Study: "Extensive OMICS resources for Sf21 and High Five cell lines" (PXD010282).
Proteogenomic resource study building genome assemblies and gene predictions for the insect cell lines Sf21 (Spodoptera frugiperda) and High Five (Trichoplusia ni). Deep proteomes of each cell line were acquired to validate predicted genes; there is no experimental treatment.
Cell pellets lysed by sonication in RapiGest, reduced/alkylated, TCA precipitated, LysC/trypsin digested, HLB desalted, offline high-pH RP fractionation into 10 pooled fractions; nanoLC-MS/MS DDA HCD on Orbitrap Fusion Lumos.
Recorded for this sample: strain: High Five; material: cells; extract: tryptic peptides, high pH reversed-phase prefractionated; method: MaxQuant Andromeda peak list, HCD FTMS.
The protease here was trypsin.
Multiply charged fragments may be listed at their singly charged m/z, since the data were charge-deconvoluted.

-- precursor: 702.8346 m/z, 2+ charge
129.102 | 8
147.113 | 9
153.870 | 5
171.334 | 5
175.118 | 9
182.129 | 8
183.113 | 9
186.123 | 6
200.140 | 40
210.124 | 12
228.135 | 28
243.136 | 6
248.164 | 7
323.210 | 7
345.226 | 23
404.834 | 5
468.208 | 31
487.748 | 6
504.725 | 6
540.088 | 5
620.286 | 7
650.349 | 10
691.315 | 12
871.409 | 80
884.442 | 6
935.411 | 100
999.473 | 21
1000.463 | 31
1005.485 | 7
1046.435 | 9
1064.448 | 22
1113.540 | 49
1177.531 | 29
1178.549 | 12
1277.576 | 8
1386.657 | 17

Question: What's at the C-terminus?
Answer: The residue is arginine (R).

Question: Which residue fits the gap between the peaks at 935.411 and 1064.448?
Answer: The spacing comes out at 129.037. That corresponds to glutamate (E), residue mass 129.043.

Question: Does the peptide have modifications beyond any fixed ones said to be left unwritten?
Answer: Yes, specifically oxidation on M6 and carbamidomethylation on C8.

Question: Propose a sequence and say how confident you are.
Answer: QVIEPM[Oxidation]AC[Carbamidomethyl]DGLR
Est. probability: 99%

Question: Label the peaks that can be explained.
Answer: 175.118 = y1, 345.226 = y3, 620.286 = y5, 691.315 = y6, 935.411 = y8, 468.208 = y8++, 1064.448 = y9, 1177.531 = y10, 228.135 = b2, 871.409 = y8-CH4SO, 1046.435 = y9-H2O, 1113.540 = y10-CH4SO, 210.124 = b2-H2O, 323.210 = b3-H2O, 650.349 = b6-CH4SO, 200.140 = a2, 243.136 = int(IE)